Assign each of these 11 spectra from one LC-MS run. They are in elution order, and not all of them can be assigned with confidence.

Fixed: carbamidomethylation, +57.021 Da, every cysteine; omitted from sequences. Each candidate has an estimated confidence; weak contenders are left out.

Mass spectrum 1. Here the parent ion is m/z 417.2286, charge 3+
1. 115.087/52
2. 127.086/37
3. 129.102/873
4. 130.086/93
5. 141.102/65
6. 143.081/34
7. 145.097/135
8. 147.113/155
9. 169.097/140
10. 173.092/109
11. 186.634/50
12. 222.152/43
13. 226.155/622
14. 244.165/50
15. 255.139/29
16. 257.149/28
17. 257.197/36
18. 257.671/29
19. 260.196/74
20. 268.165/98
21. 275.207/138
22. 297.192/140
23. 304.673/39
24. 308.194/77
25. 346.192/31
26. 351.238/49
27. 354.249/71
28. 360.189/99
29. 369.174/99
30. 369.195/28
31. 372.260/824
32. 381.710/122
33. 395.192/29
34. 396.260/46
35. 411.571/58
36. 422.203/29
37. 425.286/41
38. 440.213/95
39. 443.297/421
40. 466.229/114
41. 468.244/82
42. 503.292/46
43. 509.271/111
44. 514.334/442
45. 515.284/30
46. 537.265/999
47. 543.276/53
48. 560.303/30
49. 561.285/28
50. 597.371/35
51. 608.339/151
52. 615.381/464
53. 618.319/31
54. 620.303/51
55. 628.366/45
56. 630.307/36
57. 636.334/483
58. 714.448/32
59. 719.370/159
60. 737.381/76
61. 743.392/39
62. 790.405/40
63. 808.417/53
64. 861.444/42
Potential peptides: unidentified

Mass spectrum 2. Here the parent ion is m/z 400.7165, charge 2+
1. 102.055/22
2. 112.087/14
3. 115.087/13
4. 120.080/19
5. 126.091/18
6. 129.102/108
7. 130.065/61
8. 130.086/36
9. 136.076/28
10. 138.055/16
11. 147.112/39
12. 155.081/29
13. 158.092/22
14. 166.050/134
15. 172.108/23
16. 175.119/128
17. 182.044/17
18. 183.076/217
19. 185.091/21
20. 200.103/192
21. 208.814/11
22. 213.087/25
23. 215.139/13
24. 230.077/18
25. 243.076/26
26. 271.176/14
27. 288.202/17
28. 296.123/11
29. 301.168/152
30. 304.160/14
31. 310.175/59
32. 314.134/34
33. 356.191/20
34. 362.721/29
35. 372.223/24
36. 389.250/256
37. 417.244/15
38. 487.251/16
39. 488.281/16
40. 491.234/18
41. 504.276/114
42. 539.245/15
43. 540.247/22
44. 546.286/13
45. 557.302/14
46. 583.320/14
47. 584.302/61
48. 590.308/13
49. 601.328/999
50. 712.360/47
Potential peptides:
- AQPDTLR (0.90)
Theoretical neutral mass: 799.4188 Da
Annotated peaks: [(112.09, "Imm-R-NH3"), (158.09, "y1-NH3"), (172.11, "a2"), (175.12, "y1"), (183.08, "b2-NH3"), (185.09, "int. PD-CO"), (200.10, "b2"), (213.09, "int. PD"), (215.14, "int. TL"), (271.18, "y2-NH3"), (288.20, "y2"), (296.12, "int. PDT-H2O"), (301.17, "y5++"), (314.13, "int. PDT"), (356.19, "y6-H2O++"), (372.22, "y3-NH3"), (389.25, "y3"), (487.25, "y4-NH3"), (504.28, "y4"), (583.32, "y5-H2O"), (584.30, "y5-NH3"), (601.33, "y5"), (712.36, "y6-NH3")]

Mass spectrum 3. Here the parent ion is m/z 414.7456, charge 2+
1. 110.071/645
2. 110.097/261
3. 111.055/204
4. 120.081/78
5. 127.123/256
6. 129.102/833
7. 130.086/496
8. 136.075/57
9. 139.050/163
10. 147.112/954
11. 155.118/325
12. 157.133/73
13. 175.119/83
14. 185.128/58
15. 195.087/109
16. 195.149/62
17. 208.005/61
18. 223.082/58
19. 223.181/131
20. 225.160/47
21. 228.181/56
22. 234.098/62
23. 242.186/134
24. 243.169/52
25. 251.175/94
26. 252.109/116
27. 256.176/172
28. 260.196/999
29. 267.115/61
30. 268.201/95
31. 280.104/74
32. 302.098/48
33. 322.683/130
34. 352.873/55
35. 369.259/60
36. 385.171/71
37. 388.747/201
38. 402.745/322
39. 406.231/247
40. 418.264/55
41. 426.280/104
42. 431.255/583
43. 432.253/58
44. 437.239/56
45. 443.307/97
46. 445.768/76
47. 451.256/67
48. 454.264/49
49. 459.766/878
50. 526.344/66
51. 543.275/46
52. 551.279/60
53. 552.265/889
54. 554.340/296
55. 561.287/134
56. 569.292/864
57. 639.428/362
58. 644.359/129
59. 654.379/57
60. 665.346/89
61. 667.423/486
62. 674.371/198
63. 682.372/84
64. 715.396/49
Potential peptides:
- IAPESAIK (0.65)
Annotated peaks: [(129.10, "y1-H2O"), (130.09, "y1-NH3"), (147.11, "y1"), (157.13, "a2"), (185.13, "b2"), (242.19, "y2-H2O"), (243.17, "y2-NH3"), (260.20, "y2"), (322.68, "y6++"), (385.17, "int. APES"), (406.23, "prec-NH3++"), (418.26, "y4"), (551.28, "b6-H2O"), (569.29, "b6"), (644.36, "y6"), (654.38, "a7"), (682.37, "b7"), (715.40, "y7")]

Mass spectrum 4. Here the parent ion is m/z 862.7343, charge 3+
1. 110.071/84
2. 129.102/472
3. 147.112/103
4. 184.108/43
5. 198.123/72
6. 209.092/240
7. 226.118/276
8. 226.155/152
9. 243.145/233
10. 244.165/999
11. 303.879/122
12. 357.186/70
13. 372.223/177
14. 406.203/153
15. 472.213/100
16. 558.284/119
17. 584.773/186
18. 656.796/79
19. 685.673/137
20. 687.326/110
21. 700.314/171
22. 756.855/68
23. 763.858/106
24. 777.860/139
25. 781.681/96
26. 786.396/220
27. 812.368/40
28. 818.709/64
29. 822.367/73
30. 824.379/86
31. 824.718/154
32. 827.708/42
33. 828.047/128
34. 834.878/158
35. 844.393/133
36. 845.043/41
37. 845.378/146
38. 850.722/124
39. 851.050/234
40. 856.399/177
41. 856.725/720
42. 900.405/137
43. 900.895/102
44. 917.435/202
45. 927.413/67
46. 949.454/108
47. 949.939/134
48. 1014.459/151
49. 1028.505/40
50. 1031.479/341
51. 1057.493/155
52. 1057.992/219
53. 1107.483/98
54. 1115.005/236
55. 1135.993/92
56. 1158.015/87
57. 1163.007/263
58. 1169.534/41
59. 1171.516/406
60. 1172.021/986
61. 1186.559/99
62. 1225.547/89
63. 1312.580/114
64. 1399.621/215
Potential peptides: unknown

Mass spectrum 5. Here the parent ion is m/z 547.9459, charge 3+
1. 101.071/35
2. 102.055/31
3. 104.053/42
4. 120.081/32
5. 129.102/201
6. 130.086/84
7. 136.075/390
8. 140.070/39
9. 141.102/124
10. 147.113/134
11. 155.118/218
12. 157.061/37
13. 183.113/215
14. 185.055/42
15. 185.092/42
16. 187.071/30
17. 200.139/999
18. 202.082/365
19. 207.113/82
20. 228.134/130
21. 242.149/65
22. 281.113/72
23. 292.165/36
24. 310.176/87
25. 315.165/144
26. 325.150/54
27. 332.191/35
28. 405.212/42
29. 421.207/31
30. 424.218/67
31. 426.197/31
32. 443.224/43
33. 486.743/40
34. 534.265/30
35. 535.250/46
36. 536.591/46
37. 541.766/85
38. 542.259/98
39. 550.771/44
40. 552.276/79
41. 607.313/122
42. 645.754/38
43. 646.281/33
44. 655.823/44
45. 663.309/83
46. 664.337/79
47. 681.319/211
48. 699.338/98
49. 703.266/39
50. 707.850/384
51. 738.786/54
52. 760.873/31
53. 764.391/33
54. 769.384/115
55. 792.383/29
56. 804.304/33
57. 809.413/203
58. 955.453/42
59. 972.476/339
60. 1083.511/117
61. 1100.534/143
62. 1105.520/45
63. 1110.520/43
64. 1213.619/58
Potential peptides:
- NISNLQYKEQNYK (0.99)
Theoretical neutral mass: 1640.8158 Da
Annotated peaks: [(101.07, "Imm-Q"), (102.06, "Imm-E"), (129.10, "y1-H2O"), (130.09, "y1-NH3"), (136.08, "Imm-Y"), (147.11, "y1"), (200.14, "a2"), (202.08, "int. SN"), (228.13, "b2"), (242.15, "int. LQ"), (292.17, "y2-H2O"), (310.18, "y2"), (315.17, "b3"), (405.21, "y6++"), (421.21, "int. YKE"), (424.22, "y3"), (443.22, "y10+++"), (486.74, "y7++"), (534.27, "y4-H2O"), (535.25, "y4-NH3"), (541.77, "y8-H2O++"), (542.26, "y8-NH3++"), (550.77, "y8++"), (552.28, "y4"), (607.31, "y9++"), (655.82, "y10-NH3++"), (663.31, "y5-H2O"), (664.34, "y10++"), (681.32, "y5"), (699.34, "y11-NH3++"), (707.85, "y11++"), (764.39, "y12++"), (792.38, "y6-NH3"), (809.41, "y6"), (955.45, "y7-NH3"), (972.48, "y7"), (1083.51, "y8-NH3"), (1100.53, "y8"), (1213.62, "y9")]

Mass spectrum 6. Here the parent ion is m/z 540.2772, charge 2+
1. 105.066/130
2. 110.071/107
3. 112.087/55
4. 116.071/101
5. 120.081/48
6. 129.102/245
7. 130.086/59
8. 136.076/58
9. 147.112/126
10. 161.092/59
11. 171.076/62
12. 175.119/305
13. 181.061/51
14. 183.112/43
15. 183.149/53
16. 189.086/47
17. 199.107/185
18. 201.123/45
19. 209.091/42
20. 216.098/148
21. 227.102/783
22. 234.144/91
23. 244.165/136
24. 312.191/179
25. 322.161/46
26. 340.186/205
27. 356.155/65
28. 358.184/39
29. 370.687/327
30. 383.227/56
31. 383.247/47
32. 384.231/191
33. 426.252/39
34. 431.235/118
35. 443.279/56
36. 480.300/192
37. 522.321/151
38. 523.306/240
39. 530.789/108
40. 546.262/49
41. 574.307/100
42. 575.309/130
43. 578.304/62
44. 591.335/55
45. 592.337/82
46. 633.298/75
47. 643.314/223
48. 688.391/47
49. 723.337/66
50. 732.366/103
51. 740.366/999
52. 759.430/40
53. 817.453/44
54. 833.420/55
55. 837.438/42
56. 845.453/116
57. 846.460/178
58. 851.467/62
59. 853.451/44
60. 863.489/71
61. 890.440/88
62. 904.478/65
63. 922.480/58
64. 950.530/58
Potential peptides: no confident match

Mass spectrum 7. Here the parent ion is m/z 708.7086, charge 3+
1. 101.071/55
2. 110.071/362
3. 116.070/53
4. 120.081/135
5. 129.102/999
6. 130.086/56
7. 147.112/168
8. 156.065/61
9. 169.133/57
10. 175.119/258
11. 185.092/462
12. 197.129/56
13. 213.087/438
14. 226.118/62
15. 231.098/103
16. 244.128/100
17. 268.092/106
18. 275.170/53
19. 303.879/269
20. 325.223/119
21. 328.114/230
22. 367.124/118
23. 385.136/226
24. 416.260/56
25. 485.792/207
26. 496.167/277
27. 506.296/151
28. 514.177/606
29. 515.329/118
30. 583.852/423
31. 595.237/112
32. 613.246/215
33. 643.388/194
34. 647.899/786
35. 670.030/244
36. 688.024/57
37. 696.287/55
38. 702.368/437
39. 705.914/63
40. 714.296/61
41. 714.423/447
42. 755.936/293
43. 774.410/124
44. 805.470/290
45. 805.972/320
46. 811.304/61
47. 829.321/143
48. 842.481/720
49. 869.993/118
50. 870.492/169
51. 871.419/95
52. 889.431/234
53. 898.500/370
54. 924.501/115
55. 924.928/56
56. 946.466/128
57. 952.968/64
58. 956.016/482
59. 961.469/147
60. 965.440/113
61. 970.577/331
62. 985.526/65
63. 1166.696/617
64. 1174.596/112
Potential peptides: not identified

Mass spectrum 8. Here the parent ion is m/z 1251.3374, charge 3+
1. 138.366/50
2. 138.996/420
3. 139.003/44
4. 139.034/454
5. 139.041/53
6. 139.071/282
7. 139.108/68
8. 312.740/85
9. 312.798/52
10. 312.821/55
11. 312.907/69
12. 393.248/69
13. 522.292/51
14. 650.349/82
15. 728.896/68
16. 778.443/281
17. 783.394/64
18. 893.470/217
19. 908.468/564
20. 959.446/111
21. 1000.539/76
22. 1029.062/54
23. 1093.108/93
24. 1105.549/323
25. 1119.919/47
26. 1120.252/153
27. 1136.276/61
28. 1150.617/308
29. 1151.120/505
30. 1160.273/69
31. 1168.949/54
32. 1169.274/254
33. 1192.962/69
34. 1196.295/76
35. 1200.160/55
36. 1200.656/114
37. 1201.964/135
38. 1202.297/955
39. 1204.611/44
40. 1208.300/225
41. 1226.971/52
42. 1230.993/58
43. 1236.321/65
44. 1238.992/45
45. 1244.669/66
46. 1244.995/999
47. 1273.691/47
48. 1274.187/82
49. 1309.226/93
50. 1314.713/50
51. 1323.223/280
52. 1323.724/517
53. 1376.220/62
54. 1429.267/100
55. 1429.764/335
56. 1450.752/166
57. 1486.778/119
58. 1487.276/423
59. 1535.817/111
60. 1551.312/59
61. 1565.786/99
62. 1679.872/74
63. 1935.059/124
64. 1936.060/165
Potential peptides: no peptide assigned

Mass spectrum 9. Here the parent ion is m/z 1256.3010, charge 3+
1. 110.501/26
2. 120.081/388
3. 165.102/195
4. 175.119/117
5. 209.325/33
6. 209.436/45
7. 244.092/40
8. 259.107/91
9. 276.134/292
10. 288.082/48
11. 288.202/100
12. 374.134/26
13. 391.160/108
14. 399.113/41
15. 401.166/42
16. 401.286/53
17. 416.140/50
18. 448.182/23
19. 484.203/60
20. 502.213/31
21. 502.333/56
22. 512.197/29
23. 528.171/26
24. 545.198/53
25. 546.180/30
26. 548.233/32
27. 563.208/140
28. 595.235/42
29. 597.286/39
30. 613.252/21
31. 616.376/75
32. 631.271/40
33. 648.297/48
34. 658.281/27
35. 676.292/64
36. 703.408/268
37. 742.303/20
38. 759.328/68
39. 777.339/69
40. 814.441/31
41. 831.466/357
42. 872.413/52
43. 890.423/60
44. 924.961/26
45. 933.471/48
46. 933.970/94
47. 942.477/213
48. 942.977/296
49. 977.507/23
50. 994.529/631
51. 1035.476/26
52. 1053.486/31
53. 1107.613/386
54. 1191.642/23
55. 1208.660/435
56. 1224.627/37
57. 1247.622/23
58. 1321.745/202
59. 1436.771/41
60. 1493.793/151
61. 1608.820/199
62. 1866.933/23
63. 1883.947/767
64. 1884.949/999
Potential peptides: not identified

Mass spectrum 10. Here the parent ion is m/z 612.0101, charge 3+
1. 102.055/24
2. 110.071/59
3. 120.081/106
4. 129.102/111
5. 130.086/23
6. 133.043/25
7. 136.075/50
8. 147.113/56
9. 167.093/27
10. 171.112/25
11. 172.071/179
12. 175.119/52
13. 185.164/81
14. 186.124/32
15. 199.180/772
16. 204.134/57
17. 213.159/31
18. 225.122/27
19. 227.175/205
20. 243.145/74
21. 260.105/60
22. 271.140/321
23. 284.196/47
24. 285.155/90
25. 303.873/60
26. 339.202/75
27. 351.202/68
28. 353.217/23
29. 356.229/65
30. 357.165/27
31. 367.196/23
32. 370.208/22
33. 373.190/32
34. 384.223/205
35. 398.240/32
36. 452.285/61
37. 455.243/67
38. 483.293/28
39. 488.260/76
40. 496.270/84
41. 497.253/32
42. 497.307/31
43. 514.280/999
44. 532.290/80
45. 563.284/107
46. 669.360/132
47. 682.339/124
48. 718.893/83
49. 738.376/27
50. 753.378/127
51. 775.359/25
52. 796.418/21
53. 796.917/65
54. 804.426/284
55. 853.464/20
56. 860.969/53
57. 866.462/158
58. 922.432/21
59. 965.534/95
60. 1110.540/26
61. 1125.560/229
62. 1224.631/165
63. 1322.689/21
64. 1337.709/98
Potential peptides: unknown

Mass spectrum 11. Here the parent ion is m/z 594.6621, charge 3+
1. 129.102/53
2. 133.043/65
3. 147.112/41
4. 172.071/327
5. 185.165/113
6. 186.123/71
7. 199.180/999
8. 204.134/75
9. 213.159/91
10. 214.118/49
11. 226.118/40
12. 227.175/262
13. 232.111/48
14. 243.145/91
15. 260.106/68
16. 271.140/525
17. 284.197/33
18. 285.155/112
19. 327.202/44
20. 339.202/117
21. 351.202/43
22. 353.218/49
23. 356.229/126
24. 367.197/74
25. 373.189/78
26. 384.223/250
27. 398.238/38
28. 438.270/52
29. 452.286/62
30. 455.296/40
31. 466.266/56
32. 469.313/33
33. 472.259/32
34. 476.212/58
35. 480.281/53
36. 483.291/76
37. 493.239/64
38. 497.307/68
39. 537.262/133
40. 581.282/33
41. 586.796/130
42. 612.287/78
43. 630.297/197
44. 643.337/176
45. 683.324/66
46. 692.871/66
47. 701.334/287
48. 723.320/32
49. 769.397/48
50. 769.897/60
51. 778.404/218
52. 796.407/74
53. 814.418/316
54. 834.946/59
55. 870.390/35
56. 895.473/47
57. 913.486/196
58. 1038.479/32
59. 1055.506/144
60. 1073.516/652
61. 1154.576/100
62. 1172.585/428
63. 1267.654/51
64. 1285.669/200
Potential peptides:
- IIQAAINSDGGQPEIKK (0.65)
Annotated peaks: [(129.10, "y1-H2O"), (147.11, "y1"), (199.18, "a2"), (227.18, "b2"), (271.14, "int. QAA"), (384.22, "int. IQAA"), (469.31, "a5"), (480.28, "b5-NH3"), (497.31, "b5"), (586.80, "y11++"), (643.34, "y12++"), (769.40, "y15-H2O++"), (769.90, "y15-NH3++"), (778.40, "y15++"), (834.95, "y16++"), (1154.58, "y11-H2O"), (1172.59, "y11"), (1267.65, "y12-H2O"), (1285.67, "y12")]

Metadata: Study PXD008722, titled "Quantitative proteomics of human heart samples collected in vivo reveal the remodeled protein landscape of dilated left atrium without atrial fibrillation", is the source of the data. Sample source (organism): Homo sapiens. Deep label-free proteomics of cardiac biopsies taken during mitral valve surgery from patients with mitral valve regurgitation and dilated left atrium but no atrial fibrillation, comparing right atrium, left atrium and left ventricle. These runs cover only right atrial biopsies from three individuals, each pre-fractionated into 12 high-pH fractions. Sample conditions: material: right atrium biopsy; clinical group: mitral valve regurgitation; fraction: 8. Digestion: trypsin. MS instrument: Q Exactive | fragmentation: HCD.